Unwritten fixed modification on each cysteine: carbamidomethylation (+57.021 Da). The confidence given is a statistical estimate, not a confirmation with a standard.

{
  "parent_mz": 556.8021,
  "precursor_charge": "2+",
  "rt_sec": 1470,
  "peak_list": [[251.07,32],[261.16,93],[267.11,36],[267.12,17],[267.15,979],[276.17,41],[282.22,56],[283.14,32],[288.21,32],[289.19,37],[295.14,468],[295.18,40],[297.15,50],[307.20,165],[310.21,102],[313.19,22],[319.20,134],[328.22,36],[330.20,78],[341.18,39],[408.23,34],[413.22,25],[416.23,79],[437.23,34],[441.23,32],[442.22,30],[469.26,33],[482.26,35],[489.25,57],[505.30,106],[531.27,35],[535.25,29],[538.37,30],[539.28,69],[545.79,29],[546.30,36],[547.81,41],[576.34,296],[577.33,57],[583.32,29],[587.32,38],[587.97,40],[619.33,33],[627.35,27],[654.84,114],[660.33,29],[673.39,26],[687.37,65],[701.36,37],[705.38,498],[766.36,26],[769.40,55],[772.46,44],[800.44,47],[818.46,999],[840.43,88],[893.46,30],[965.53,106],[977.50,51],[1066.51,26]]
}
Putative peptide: FFLEASVTAK (confident, 99%)
Modified residues: none
Chemical formula: C53H81N11O15
Explained intensity: 64%
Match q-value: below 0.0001
Observed mass: 1111.590 Da
Residues the ladder does not order: S6-V7, T8-K10
Assignments: {"internal FL": 261.16, "a2": 267.15, "b2": 295.14, "y3": 319.20, "b3": 408.23, "y5": 505.30, "y6": 576.34, "y7-H2O": 687.37, "y7": 705.38, "y8-H2O": 800.44, "y8": 818.46, "y9": 965.53}

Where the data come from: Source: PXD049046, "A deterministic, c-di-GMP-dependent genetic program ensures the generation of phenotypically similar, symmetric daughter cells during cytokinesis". The biological source of the sample is Myxococcus xanthus. Recorded for this sample: material: cells; treatment: biotin 100 µM and cephalexin 35 µg/ml; time: 4 h; medium: 1% CTT liquid medium; extract: streptavidin enrichment of biotinylated proteins, on-bead tryptic digest. Digestion of the proteins employed trypsin. MS/MS on Orbitrap Exploris 480, fragmentation by HCD.